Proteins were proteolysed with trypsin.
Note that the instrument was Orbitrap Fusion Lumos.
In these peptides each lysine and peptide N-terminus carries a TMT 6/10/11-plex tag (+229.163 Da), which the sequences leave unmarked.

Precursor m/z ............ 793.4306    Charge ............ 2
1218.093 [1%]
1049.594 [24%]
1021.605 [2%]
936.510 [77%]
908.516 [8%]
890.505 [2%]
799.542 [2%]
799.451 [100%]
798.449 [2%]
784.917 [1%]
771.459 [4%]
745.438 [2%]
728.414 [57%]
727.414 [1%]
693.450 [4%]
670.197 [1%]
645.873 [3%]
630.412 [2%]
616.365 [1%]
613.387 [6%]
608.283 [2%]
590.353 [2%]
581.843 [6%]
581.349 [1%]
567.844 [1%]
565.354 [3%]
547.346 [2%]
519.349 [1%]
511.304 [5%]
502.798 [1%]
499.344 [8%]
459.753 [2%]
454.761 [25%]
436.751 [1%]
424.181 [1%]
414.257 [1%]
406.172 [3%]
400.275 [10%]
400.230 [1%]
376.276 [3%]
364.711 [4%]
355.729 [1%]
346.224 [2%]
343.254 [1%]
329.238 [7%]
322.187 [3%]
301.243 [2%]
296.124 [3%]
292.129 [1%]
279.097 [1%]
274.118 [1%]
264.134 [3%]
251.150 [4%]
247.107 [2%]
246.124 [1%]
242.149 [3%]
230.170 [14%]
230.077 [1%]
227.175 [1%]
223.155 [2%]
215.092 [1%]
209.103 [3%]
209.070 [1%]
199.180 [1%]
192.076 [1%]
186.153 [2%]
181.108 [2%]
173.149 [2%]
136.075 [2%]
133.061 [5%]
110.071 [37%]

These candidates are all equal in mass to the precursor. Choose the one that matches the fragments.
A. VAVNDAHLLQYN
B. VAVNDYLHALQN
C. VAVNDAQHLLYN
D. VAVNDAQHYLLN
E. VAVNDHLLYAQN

A

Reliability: 99%
Peak assignments: {"110.071": "imm H", "133.061": "y(1)", "136.075": "imm Y", "181.108": "internal AH-CO", "199.180": "internal LL-CO", "209.103": "internal AH", "223.155": "internal HL-CO", "227.175": "internal LL", "230.077": "internal ND", "230.170": "tag ion", "242.149": "internal LQ", "251.150": "internal HL", "264.134": "internal QY-CO", "279.097": "y(2)-NH3", "292.129": "internal QY", "296.124": "y(2)", "301.243": "a(1)", "322.187": "internal AHL", "329.238": "b(1)", "400.275": "b(2)", "406.172": "y(3)-H2O", "424.181": "y(3)", "459.753": "b(7)-H2O 2+", "499.344": "b(3)", "581.843": "b(9) 2+", "613.387": "b(4)", "645.873": "b(10) 2+", "728.414": "b(5)", "771.459": "a(6)", "784.917": "parent-NH3 2+", "799.451": "b(6)", "908.516": "a(7)", "936.510": "b(7)", "1021.605": "a(8)", "1049.594": "b(8)"}